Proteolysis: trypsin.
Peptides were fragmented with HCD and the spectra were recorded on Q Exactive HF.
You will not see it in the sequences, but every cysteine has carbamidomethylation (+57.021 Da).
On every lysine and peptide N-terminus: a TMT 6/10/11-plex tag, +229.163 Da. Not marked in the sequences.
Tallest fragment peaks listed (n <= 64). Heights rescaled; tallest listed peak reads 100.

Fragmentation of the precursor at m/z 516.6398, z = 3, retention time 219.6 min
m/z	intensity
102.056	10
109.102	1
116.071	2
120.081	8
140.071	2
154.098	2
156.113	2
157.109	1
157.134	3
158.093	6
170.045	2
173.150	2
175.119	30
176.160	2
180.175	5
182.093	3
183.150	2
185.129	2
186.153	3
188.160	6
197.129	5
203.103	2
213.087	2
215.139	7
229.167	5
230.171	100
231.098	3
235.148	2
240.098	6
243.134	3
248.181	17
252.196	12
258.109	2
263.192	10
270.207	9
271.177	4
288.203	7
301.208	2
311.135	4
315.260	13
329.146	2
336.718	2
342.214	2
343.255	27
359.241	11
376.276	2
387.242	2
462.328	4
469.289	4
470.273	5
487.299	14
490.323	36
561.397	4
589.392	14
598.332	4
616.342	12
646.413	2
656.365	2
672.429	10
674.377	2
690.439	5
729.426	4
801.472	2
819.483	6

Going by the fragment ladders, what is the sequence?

Precursor: m/z 516.6398; charge: 3+; neutral mass: 1546.898 Da.

y series | from C-terminus | start H2O + H+ (19.018):
y1 175.119: +156.101 = R
y2 288.203: +113.084 = L/I
y3 359.241: +71.038 = A
y4 487.299: +128.058 = Q
y5 616.342: +129.043 = E
y6 729.426: +113.084 = L/I
Delta mass, final y ion to intact peptide (MH+): 818.48 = unidentified residues

Series: b; read from: N-terminus; start: a proton (1.007):
b1 343.255: +342.248 = L/I with the terminal +229.16
b2 490.323: +147.068 = F
b3 589.392: +99.069 = V
b4 690.439: +101.047 = T
b5 819.483: +129.044 = E

Matched to IFVTELEQAIR, 1546.892 Da calc. The ladders do not distinguish L from I.

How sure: 0.99
Fragment matches:
102.056 immonium E
120.081 immonium F
157.109 y1-H2O
157.134 int(AI-CO)
158.093 y1-NH3
175.119 y1
185.129 int(AI)
203.103 int(TE-CO)
213.087 int(TE-H2O)
215.139 int(EL-CO)
230.171 intact tag
231.098 int(TE)
240.098 int(EQ-H2O)
243.134 int(EL)
258.109 int(EQ)
271.177 y2-NH3
288.203 y2
311.135 int(EQA-H2O)
315.260 a1
329.146 int(EQA)
342.214 y3-NH3
343.255 b1
359.241 y3
462.328 a2
469.289 y4-H2O
470.273 y4-NH3
487.299 y4
490.323 b2
561.397 a3
589.392 b3
598.332 y5-H2O
616.342 y5
672.429 b4-H2O
690.439 b4
729.426 y6
801.472 b5-H2O
819.483 b5